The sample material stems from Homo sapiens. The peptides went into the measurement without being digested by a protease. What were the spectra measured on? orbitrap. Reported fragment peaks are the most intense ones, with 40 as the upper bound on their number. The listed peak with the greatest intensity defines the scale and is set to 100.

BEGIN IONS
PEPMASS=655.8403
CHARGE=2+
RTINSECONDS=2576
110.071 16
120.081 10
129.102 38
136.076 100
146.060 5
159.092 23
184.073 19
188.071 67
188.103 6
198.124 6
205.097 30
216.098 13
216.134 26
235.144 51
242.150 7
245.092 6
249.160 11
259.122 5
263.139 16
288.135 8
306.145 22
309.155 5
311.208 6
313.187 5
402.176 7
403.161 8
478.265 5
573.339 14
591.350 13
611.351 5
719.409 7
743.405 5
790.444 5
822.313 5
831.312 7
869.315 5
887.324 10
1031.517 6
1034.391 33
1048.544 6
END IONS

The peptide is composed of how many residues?
The peptide has 11 residues.

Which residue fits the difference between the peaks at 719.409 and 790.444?
The residue matching the gap of 71.035 is alanine (A), residue mass 71.037.

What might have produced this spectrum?
VYSKIQATNTW - 0.99

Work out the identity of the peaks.
205.097 -> y1; 306.145 -> y2; 1048.544 -> y9; 263.139 -> b2; 478.265 -> b4; 591.350 -> b5; 719.409 -> b6; 790.444 -> b7; 288.135 -> y2-H2O; 402.176 -> y3-H2O; 403.161 -> y3-NH3; 1031.517 -> y9-NH3; 573.339 -> b5-H2O; 235.144 -> a2; 188.103 -> int(TN-CO); 198.124 -> int(SK-H2O); 216.098 -> int(TN); 216.134 -> int(SK); 242.150 -> int(IQ); 313.187 -> int(IQA); 136.076 -> imm Y; 159.092 -> imm W

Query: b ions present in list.
b2, b4, b5, b6 and b7.

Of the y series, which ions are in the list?
y1, y2 and y9.

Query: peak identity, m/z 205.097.
The m/z 205.097 peak is y1, meaning the last residue (W), charge 1+.